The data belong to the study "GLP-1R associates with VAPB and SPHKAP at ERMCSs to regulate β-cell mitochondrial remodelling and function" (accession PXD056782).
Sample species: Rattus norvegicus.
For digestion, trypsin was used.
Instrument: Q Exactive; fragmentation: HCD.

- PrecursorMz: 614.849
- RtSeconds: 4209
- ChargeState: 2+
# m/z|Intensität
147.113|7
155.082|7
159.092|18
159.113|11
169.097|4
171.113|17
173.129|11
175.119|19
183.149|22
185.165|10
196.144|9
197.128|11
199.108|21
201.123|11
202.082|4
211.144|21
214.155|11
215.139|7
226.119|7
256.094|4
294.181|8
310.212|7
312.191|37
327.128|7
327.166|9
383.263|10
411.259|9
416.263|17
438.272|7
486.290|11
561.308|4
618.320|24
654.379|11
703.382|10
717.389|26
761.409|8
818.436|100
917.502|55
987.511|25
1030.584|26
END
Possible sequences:
#1 TPLVTVSDLQR	99%
Modifications: none; Theoretical neutral mass: 1227.6823 Da; Share of listed intensity explained: 68%; Backbone bonds with an ion: 7 of 10; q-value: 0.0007; Neutral mass: 1227.683 Da
Annotated peaks: y7 at 818.436 | y8 at 917.502 | b3 at 312.191 | y6 at 717.389 | y9 at 1030.584 | y5 at 618.320 | internal-PL-CO at 183.149 | b2 at 199.108 | internal-PL at 211.144 | y1 at 175.119 | a2 at 171.113 | y3 at 416.263 | internal-VT-CO at 173.129 | internal-VT at 201.123 | a4 at 383.263 | b4 at 411.259 | b3-H2O at 294.181 | internal-PLV at 310.212